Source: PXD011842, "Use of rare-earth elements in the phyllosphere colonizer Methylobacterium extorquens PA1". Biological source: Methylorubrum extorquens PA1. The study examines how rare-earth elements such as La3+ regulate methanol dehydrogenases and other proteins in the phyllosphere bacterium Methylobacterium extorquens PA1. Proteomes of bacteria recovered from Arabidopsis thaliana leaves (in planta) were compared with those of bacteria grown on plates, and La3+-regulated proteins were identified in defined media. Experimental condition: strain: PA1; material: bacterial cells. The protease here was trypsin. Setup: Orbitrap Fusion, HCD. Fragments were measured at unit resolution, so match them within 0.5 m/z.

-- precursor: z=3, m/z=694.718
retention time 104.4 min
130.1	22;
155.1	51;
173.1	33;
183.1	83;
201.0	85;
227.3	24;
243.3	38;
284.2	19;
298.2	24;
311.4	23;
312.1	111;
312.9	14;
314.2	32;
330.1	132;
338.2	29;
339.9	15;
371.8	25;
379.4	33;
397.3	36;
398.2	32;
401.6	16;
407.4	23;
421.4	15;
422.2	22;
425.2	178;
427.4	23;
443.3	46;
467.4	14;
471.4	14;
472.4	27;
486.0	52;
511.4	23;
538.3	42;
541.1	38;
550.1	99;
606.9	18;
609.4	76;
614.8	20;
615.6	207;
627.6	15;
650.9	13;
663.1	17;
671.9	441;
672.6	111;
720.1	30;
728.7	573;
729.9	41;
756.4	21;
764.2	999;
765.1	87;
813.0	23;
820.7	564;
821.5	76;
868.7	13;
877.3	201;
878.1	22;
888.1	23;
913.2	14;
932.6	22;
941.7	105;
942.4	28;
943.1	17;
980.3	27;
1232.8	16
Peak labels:
472.4	y4
371.8	y6(2+)
550.1	y9(2+)
615.6	y10(2+)
671.9	y11(2+)
728.7	y12(2+)
764.2	y13(2+)
820.7	y14(2+)
877.3	y15(2+)
941.7	y16(2+)
201.0	b2
330.1	b3
443.3	b4
932.6	y16-18(2+)
183.1	b2-18
312.1	b3-18
425.2	b4-18
538.3	b5-18
609.4	b6-18
173.1	a2
Putative peptide: EAELLALLMQEVNRPISR
Conf.: 0.99
Matched intensity: 76%; Cleavages seen: 10 of 17; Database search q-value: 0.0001